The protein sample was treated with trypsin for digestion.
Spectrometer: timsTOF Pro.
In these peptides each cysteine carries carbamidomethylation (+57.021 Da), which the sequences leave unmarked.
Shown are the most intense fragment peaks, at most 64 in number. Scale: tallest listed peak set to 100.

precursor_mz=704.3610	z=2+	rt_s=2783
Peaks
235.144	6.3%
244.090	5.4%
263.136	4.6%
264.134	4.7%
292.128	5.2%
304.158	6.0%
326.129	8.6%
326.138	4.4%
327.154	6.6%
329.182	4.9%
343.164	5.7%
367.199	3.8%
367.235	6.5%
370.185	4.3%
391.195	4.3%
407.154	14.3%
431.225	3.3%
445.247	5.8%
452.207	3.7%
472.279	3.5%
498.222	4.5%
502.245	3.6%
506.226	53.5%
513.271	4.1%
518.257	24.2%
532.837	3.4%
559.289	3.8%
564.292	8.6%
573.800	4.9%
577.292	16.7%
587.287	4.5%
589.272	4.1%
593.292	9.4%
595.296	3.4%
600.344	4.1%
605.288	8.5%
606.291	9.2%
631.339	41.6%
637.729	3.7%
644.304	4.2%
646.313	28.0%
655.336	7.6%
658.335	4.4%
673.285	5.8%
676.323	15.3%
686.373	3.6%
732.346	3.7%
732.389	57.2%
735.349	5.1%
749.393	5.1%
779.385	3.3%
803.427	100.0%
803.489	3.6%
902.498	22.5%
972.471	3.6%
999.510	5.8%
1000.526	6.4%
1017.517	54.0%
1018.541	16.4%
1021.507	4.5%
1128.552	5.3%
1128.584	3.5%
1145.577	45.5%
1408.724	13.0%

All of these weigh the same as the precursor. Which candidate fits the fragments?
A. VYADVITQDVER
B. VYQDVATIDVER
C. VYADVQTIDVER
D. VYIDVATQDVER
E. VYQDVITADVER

Best fit: B

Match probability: 99%
Peak identities:
* 235.144 = a2+
* 244.090 = internal QD
* 263.136 = b2+
* 264.134 = internal YQ-CO
* 292.128 = internal YQ
* 304.158 = y2+
* 391.195 = b3+
* 407.154 = internal YQD
* 506.226 = b4+
* 518.257 = y4+
* 564.292 = y10-H2O++
* 577.292 = a5+
* 587.287 = b5-H2O+
* 605.288 = b5+
* 631.339 = y5+
* 646.313 = y11-NH3++
* 676.323 = b6+
* 732.389 = y6+
* 803.427 = y7+
* 902.498 = y8+
* 999.510 = y9-H2O+
* 1017.517 = y9+
* 1128.552 = y10-NH3+
* 1145.577 = y10+